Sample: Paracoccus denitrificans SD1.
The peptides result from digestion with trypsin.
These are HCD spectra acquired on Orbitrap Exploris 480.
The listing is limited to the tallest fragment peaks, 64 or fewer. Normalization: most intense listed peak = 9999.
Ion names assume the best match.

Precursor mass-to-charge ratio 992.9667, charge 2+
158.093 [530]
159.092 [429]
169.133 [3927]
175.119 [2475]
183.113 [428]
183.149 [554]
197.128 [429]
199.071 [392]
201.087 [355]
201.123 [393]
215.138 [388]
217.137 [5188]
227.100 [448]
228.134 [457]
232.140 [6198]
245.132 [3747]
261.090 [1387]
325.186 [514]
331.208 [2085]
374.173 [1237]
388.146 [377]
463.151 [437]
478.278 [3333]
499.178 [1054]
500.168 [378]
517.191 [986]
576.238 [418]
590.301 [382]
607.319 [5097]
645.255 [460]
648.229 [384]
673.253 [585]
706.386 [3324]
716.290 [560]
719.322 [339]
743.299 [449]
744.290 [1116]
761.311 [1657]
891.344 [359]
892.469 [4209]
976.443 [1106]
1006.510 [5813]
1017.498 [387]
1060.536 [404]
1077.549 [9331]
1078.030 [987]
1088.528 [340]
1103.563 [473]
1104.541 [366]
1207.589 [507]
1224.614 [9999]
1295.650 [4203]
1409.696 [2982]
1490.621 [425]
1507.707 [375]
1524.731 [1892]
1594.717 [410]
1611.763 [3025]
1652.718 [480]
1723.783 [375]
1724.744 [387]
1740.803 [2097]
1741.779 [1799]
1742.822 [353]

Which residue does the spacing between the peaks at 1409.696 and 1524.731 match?
They sit 115.035 apart, and that matches aspartate (D) (residue mass 115.027).

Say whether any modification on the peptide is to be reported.
No reportable modification.

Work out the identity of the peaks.
1224.614 = y10; 1077.549 = y9; 232.140 = y2; 1006.510 = y8; 217.137 = a2; 607.319 = y5; 892.469 = y7; 1295.650 = y11; 245.132 = b2; 478.278 = y4; 706.386 = y6; 1611.763 = y14; 1409.696 = y12; 175.119 = y1; 1740.803 = y15; 331.208 = y3; 1524.731 = y13; 761.311 = b7; 261.090 = int ME; 374.173 = b3; 744.290 = b7-NH3; 673.253 = b6-NH3; 158.093 = y1-NH3; 1207.589 = y10-NH3; 743.299 = b7-H2O; 463.151 = int MESD; 159.092 = immonium W; 1490.621 = b13-NH3; 576.238 = b5; 1594.717 = y14-NH3; 388.146 = int SDNA; 1507.707 = y13-NH3; 1723.783 = y15-NH3; 891.344 = b8-NH3

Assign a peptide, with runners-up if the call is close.
LMESDNAFANWVEFVGR
Confidence in the match: high, 99%
Runners-up: none in contention

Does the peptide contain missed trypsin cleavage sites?
Zero missed sites.

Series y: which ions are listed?
y1, y2, y3, y4, y5, y6, y7, y8, y9, y10, y11, y12, y13, y14 and y15.

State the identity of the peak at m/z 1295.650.
m/z 1295.650, ion y11, the last 11 residues (AFANWVEFVGR), charge 1+.